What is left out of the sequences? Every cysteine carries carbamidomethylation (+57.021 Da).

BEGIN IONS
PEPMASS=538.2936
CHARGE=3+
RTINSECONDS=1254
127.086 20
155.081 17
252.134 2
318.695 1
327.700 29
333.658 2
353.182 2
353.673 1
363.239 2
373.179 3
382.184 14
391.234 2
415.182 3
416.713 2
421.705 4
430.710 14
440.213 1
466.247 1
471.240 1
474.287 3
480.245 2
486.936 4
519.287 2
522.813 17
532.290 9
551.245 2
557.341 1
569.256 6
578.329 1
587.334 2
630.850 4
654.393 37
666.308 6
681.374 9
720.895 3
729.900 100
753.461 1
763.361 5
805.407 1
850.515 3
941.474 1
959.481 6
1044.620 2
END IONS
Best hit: GPPTSEPPPVPANKPK, secure
Formula: C73H117N19O22
Monoisotopic mass: 1611.8621 Da
Error: -1.9 ppm
Explained intensity: 86%
Precursor neutral mass: 1611.859 Da
Annotation: 127.09 -> a2 | 155.08 -> b2 | 252.13 -> b3 | 327.70 -> y6²⁺ | 353.18 -> b4 | 391.23 -> internal PPPV | 415.18 -> internal PTSE | 440.21 -> b5 | 474.29 -> y9²⁺ | 486.94 -> y14³⁺ | 519.29 -> y15³⁺ | 522.81 -> y10²⁺ | 532.29 -> precursor-H2O³⁺ | 551.25 -> b6-H2O | 557.34 -> y5 | 569.26 -> b6 | 578.33 -> y11-H2O²⁺ | 587.33 -> y11²⁺ | 630.85 -> y12²⁺ | 654.39 -> y6 | 666.31 -> b7 | 681.37 -> y13²⁺ | 720.90 -> y14-H2O²⁺ | 729.90 -> y14²⁺ | 753.46 -> y7 | 763.36 -> b8 | 850.52 -> y8 | 941.47 -> b10-H2O | 959.48 -> b10 | 1044.62 -> y10

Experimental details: Conditions of this sample: run type: standard. MS2 fragmentation method: HCD. Origin: chemical peptide synthesis.